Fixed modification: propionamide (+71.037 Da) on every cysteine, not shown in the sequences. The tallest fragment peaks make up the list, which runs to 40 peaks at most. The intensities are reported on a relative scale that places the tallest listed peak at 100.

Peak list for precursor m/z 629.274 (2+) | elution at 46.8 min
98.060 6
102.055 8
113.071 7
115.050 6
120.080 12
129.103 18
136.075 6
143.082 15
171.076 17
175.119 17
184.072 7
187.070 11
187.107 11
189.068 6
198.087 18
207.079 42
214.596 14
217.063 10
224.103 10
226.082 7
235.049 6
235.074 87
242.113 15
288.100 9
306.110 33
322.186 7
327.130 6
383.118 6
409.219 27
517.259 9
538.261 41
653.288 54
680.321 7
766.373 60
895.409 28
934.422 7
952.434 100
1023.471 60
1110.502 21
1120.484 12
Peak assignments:
Imm-E 102.055
Imm-F 120.080
b2-CH4SO 171.076
y1 175.119
int. GE 187.070
a2 207.079
b2-H2O 217.063
b2 235.074
b3-CH4SO 242.113
b3-H2O 288.100
b3 306.110
y2 322.186
y3 409.219
y4 538.261
y5 653.288
y6 766.373
y7 895.409
y8-H2O 934.422
y8 952.434
y9 1023.471
y10 1110.502
Likeliest peptide: M[+15.9949]SAGELDESFR 99%
Modifications: oxidation on M1
Monoisotopic mass: 1256.5343 Da
Explained intensity: 79%
From protein: Uncharacterized protein (PANT1444_LOCUS21128, A0A7S0I5H1)
Position in protein: 35-45
Neutral mass: 1256.533 Da
Residues the ladder does not order: none

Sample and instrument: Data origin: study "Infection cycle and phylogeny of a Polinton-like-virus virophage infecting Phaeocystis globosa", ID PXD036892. Protease for the digest: trypsin. Fragmentation technique: HCD.